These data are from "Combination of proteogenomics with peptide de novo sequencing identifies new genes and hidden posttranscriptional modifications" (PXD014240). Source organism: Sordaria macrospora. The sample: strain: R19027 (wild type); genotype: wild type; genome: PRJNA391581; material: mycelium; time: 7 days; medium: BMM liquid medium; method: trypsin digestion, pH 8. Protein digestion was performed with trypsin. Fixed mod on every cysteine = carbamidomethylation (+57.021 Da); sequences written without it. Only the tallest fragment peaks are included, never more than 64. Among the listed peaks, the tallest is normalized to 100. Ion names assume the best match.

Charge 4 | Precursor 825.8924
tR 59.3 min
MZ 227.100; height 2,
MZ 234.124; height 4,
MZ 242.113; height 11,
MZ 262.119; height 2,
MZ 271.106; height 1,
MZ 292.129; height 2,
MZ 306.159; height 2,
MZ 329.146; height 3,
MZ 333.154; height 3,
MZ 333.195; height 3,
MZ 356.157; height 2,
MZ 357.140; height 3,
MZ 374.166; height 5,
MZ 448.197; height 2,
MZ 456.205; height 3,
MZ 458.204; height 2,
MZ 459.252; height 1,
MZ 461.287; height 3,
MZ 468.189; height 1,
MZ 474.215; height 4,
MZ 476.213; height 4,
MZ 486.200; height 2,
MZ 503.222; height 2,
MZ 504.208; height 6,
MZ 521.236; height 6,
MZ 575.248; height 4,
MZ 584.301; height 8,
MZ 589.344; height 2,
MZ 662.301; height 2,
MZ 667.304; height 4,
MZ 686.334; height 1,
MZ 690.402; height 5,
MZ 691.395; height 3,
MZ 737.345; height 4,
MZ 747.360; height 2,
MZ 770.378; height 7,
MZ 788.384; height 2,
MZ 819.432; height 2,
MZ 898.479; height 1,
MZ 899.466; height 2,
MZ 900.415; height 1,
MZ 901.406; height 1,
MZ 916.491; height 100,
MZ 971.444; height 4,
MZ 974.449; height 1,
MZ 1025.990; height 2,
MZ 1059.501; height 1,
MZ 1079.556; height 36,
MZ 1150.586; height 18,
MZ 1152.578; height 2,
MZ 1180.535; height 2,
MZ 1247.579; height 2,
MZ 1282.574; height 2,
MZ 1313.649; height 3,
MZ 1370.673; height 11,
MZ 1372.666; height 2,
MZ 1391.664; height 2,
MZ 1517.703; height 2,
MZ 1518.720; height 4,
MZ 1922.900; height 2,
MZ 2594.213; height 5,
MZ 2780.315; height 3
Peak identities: 333.195: y2, 461.287: y3, 589.344: y4, 690.402: y5, 819.432: y6, 916.491: y7, 1079.556: y8, 1150.586: y9, 1313.649: y10, 1370.673: y11, 2594.213: y22, 2780.315: y23, 374.166: b4, 521.236: b5, 898.479: y7-18, 899.466: y7-17, 242.113: b3-18, 356.157: b4-18, 357.140: b4-17, 503.222: b5-18, 504.208: b5-17, 234.124: int. NF-28, 262.119: int. NF, 292.129: int. GYA, 333.154: int. ANF, 448.197: int. NFW, 456.205: int. PETQ, 584.301: int. PETQK, 770.378: int. PETQKW
Proposed sequence: STANFWTSEQVKDSTTFGYAYPETQKWK [very likely, 90%]
Mods: none | Molecular formula: C151H214N36O48 | Precursor mass error: -0.2 ppm | Backbone bonds with an ion: 13 of 27 | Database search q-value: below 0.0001 | Stretches of unproven order: S1-N4, T7-F17, W27-K28